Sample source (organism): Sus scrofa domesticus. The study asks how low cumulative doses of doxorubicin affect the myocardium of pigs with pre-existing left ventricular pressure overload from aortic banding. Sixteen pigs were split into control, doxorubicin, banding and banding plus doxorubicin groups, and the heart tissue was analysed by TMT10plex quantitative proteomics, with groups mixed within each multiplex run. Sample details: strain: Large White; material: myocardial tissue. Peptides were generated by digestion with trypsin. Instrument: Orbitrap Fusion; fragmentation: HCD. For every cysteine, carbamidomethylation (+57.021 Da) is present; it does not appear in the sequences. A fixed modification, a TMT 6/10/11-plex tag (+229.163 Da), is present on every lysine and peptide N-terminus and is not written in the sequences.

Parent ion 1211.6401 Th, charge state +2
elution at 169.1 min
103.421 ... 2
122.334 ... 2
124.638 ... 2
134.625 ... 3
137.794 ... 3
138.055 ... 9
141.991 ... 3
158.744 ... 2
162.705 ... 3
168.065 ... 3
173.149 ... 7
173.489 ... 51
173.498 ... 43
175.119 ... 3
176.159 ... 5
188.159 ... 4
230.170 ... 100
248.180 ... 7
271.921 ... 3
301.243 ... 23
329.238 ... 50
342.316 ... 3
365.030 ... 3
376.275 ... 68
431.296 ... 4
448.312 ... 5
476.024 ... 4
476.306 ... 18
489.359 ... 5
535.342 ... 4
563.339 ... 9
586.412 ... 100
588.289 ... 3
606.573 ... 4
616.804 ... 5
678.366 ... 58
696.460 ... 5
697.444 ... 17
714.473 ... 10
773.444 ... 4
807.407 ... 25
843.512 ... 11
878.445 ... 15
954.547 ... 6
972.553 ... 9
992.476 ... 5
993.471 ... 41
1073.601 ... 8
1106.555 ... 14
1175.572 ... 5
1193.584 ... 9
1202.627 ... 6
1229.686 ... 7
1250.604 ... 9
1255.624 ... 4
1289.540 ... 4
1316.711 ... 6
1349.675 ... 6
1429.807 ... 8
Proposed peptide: VFSDEADLSGVTEEQPLK
Certainty: very high
Modifications: only the fixed ones; Molecular formula: C101[13C]8H174N22[15N]2O37; Calculated monoisotopic mass: 2421.2681 Da; Explained intensity: 76%; Bond coverage: 17 of 17; Observed mass: 2421.266 Da; Residues whose order the peaks leave open: none
Marked peaks: 230.170 cleaved tag | 301.243 a1 | 329.238 b1 | 376.275 y1 | 448.312 a2 | 476.306 b2 | 489.359 y2 | 535.342 a3 | 563.339 b3 | 586.412 y3 | 678.366 b4 | 696.460 y4-H2O | 697.444 y4-NH3 | 714.473 y4 | 807.407 b5 | 843.512 y5 | 878.445 b6 | 954.547 y6-H2O | 972.553 y6 | 993.471 b7 | 1073.601 y7 | 1106.555 b8 | 1175.572 b9-H2O | 1193.584 b9 | 1202.627 parent-H2O(2+) | 1229.686 y9 | 1250.604 b10 | 1349.675 b11 | 1429.807 y11